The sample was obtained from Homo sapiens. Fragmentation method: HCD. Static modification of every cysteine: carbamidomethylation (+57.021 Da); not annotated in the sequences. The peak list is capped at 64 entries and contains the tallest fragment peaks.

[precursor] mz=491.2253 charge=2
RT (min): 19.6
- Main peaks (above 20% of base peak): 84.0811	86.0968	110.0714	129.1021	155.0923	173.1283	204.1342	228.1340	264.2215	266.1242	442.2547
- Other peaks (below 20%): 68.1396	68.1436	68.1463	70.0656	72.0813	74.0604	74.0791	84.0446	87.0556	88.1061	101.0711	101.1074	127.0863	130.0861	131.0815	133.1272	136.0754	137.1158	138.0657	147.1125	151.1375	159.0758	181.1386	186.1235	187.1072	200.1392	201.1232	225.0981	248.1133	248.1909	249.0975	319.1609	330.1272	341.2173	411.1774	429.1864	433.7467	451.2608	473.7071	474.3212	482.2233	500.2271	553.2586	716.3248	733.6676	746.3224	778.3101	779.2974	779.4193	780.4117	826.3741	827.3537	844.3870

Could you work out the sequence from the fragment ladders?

Converting the precursor at m/z 491.2253 (2+) to neutral mass gives 980.436 Da.

y ladder from the C-terminus, baseline water + proton = 19.018:
y1 147.1125: +128.0947 = K
y2 204.1342: +57.0217 = G
y3 319.1609: +115.0267 = D
y4 482.2233: +163.0624 = Y
y5 553.2586: +71.0353 = A
y6 716.3248: +163.0662 = Y
y7 844.3870: +128.0622 = Q
Subtract the last y ion from the whole peptide (MH+): 137.06 = H

Reading the b ions from the N-terminus, with a proton (1.007) as the start:
b2 266.1242: +265.1169 = a gap that may be H + Q (this step gives no order)
b3 429.1864: +163.0622 = Y
b4 500.2271: +71.0407 = A
b6 778.3101: +278.0830 = a gap that may be D + Y, or M + M(+15.99) (this step gives no order)
MH+ minus water minus the last b ion: 185.12 = a gap that may be G + K (this step gives no order)

The matched peptide is HQYAYDGK, calculated mass 980.435 Da.

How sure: almost certain, 99%
Annotation:
  84.0446 immonium Q-NH3
  84.0811 immonium K-NH3
  101.0711 immonium Q
  101.1074 immonium K
  110.0714 immonium H
  129.1021 y(1)-H2O
  130.0861 y(1)-NH3
  136.0754 immonium Y
  147.1125 y(1)
  186.1235 y(2)-H2O
  187.1072 y(2)-NH3
  204.1342 y(2)
  248.1133 b(2)-H2O
  249.0975 b(2)-NH3
  266.1242 b(2)
  319.1609 y(3)
  411.1774 b(3)-H2O
  429.1864 b(3)
  482.2233 y(4)
  500.2271 b(4)
  553.2586 y(5)
  716.3248 y(6)
  778.3101 b(6)
  826.3741 y(7)-H2O
  827.3537 y(7)-NH3
  844.3870 y(7)